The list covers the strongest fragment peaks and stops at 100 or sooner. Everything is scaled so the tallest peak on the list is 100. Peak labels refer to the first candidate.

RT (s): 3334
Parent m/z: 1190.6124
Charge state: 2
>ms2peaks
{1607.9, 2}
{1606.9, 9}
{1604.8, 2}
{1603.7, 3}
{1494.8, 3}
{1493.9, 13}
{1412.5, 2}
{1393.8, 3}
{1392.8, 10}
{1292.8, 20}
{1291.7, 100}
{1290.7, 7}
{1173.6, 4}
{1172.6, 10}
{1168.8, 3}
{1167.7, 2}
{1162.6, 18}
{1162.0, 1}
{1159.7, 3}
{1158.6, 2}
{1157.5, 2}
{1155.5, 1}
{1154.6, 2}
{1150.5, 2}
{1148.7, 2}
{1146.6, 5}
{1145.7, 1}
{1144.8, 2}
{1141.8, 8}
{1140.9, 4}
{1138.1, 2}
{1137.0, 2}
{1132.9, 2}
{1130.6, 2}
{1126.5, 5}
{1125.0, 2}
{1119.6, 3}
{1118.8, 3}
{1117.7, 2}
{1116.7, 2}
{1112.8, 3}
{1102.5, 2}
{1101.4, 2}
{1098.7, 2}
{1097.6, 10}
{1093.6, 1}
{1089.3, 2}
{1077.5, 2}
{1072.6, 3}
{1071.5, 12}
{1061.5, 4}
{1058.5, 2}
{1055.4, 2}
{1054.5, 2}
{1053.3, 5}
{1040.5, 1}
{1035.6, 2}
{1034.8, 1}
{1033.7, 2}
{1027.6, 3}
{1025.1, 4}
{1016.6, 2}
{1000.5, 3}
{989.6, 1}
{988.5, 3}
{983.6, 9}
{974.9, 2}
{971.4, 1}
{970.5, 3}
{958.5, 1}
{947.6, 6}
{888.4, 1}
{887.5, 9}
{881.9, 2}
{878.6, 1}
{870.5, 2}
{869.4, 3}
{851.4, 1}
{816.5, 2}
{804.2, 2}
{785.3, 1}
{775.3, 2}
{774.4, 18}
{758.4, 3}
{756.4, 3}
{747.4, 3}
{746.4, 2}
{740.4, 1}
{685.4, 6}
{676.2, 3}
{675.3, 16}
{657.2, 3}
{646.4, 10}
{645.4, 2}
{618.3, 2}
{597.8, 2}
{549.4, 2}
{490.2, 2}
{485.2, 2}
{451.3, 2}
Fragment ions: 451.3: y(1) | 657.2: b(7)-H2O | 675.3: b(7) | 676.2: b(7)+i | 685.4: y(3) | 747.4: y(11)^2 | 756.4: b(8)-H2O | 774.4: b(8) | 775.3: b(8)+i | 804.2: y(12)^2 | 816.5: y(4) | 869.4: b(9)-H2O | 887.5: b(9) | 888.4: b(9)+i | 970.5: b(10)-H2O | 983.6: y(6)-NH3 | 988.5: b(10) | 989.6: b(10)+i | 1000.5: y(6) | 1025.1: y(17)^2 | 1061.5: a(11) | 1071.5: b(11)-H2O | 1097.6: y(7) | 1098.7: y(7)+i | 1291.7: y(9) | 1292.8: y(9)+i | 1392.8: y(10) | 1393.8: y(10)+i | 1493.9: y(11) | 1494.8: y(11)+i | 1606.9: y(12) | 1607.9: y(12)+i
Ranked matches: {"(ac)-SSDASQGVITTPPPPSMPHK(tmtpro)": "99%"}
Modifications: acetylation on the N-terminus and a TMTpro tag on K20
Chemical formula: C97[13C]7H167N25[15N]2O34S
Theoretical neutral mass: 2379.2065 Da
Mass error: +1.6 ppm
Bonds covered: 11 of 19
From protein: Gamma-adducin (ADD3, Q9UEY8)
Residues: 2-21
Species: Homo sapiens

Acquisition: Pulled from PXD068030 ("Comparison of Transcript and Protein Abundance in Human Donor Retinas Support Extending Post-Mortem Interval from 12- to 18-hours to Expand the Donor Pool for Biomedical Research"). Organism(s): Homo sapiens. The enzyme used for digestion was trypsin. Instrument: Orbitrap Eclipse, CID. Fragment m/z values are accurate only to about 0.5.